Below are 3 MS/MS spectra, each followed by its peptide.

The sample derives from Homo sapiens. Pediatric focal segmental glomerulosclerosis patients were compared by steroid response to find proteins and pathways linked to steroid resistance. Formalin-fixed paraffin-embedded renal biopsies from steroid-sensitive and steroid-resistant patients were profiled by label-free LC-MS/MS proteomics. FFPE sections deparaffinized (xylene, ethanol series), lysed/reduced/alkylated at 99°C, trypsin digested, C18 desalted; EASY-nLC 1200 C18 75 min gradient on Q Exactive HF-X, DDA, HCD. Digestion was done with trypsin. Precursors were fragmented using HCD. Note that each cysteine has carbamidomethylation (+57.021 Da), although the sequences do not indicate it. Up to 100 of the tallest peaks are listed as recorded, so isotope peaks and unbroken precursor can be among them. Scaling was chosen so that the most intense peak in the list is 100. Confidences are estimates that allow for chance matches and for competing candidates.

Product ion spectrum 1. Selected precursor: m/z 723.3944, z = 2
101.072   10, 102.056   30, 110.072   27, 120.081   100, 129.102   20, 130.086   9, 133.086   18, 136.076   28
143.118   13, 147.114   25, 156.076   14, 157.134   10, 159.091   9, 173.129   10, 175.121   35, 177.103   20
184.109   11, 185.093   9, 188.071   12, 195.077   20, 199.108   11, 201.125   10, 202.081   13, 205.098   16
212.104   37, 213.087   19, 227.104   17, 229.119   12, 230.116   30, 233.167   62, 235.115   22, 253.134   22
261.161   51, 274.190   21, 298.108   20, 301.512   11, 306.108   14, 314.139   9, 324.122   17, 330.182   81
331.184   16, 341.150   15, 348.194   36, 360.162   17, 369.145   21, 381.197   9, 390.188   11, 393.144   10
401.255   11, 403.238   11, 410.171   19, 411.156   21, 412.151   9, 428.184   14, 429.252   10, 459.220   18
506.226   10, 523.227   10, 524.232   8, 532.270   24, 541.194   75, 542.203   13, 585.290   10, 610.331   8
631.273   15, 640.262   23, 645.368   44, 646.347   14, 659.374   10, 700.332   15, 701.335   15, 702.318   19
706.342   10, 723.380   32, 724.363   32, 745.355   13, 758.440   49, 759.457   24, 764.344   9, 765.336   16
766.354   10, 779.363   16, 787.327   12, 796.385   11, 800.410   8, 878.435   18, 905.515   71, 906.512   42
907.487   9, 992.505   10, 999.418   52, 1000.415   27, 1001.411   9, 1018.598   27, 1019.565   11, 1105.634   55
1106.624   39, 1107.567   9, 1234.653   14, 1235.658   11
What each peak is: imm(E) at 102.06, imm(F) at 120.08, y1 at 175.12, a2 at 184.11, b2-NH3 at 195.08, b2 at 212.10, y2 at 274.19, internal-PES at 314.14, b3-NH3 at 324.12, internal-SLF-H2O at 330.18, internal-SLF-H2O isotope at 331.18, b3 at 341.15, internal-SLF at 348.19, y3 at 403.24, b4-H2O at 410.17, b4-NH3 at 411.16, b4 at 428.18, y4 at 532.27, y5 at 645.37, y6 at 758.44, y7 at 905.52, y7 isotope at 906.51, y8 at 1018.60, y9 at 1105.63, y10 at 1234.65, y10 isotope at 1235.66
ID: NPESLFLLEEVR
Estimated probability: 99%
Lower-ranked matches: none close
Modifications: none; Error: +12.5 ppm; Explained intensity: 39%; Bonds covered: 10 of 11; Organism: Homo sapiens; Measured neutral mass: 1444.774 Da

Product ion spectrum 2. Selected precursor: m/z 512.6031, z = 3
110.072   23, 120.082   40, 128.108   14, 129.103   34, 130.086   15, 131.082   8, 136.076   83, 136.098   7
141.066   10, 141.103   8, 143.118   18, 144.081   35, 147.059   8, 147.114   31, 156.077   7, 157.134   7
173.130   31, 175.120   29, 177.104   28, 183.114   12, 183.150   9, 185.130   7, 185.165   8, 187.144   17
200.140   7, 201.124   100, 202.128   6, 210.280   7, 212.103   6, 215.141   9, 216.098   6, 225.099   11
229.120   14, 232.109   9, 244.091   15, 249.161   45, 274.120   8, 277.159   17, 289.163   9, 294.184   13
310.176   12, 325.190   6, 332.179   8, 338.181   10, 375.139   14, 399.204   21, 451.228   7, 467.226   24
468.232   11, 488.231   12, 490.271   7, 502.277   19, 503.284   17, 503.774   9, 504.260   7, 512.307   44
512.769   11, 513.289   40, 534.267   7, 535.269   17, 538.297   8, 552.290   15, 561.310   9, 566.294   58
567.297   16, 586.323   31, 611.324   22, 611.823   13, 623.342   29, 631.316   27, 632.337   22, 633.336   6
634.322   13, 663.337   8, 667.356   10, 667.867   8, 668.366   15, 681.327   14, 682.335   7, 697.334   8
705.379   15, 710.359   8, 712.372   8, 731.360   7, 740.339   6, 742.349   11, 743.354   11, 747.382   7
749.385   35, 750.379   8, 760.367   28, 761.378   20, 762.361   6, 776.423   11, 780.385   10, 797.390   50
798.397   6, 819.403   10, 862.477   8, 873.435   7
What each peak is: imm(H) at 110.07, y1 at 175.12, b2 at 225.10, y2 at 289.16, b6(2+) at 332.18, b3 at 338.18, b4 at 467.23, b4 isotope at 468.23, y4 at 502.28, a5 at 538.30, b5 at 566.29, b5 isotope at 567.30, y5 at 631.32, b6 at 663.34, b12(2+) at 681.33, y6-H2O at 742.35, y6-H2O isotope at 743.35, y6 at 760.37, b7 at 776.42, y7 at 873.44
ID: SHLEVPLEENVNR
Estimated probability: 99%
Lower-ranked matches: none close
Modifications: none; Error: +8.8 ppm; Explained intensity: 20%; Bonds covered: 10 of 12; Organism: Homo sapiens; Measured neutral mass: 1534.787 Da

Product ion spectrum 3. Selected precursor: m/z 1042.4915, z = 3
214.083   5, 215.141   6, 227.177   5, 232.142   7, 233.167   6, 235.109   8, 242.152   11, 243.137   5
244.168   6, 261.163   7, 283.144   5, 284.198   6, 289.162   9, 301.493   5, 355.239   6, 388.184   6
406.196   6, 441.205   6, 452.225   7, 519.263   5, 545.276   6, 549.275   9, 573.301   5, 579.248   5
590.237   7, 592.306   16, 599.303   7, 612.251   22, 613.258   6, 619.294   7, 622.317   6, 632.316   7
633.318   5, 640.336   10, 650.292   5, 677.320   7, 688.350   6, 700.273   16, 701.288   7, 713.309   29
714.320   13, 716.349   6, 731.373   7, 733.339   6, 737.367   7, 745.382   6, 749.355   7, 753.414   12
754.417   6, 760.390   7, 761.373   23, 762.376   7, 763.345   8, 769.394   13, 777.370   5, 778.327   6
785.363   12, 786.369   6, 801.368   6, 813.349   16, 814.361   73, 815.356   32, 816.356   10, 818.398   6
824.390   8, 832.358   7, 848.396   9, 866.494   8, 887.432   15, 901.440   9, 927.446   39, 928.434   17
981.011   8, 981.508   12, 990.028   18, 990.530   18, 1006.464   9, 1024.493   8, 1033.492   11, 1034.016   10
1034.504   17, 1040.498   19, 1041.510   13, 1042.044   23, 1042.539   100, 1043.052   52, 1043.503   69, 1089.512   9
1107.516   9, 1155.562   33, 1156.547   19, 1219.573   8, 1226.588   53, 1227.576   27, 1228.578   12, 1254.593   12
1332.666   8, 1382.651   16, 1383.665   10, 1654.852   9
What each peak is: y2 at 232.14, a2 at 233.17, b2 at 261.16, y3 at 289.16, y4 at 452.23, y5 at 612.25, y5 isotope at 613.26, y6 at 713.31, b7 at 761.37, b7 isotope at 762.38, y14-NH3(2+) at 763.35, y7 at 814.36, b8 at 848.40, y8 at 927.45, b10 at 1006.46, b11-H2O at 1089.51, b11 at 1107.52, y10 at 1155.56, y11 at 1226.59, b12 at 1254.59, y13 at 1382.65, y13 isotope at 1383.67
ID: LFCSGPVSSATFLESCGVADLITTCYGGR
Estimated probability: 99%
Lower-ranked matches: none close
Modifications: only the fixed ones; Error: +7.1 ppm; Explained intensity: 30%; Bonds covered: 16 of 28; Organism: Homo sapiens; Measured neutral mass: 3124.453 Da